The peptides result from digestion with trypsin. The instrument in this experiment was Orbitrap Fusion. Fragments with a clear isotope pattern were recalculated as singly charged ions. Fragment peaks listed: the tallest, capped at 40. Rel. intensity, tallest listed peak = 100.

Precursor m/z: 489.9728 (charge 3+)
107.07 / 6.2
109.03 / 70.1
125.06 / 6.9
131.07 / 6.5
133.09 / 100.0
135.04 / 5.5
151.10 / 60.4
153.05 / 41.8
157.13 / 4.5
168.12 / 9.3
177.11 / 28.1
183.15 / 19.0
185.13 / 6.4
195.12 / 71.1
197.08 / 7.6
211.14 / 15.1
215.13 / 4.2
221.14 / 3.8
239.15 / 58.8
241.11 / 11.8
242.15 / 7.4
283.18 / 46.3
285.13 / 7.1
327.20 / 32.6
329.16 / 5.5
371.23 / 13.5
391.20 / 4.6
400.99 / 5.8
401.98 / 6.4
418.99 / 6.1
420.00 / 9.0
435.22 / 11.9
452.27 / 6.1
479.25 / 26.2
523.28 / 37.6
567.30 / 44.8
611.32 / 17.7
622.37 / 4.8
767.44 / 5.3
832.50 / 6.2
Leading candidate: LAGLPLAPLGLPAHK
Match probability: 90%
Molecular formula: C70H118N18O16
Precursor error: -0.5 ppm
Intensity explained: 10%
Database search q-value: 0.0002
Neutral mass: 1466.897 Da
Peak assignments: 157.13 -> a2, 185.13 -> b2, 242.15 -> b3, 283.18 -> y5++, 452.27 -> y4, 622.37 -> y6, 832.50 -> y8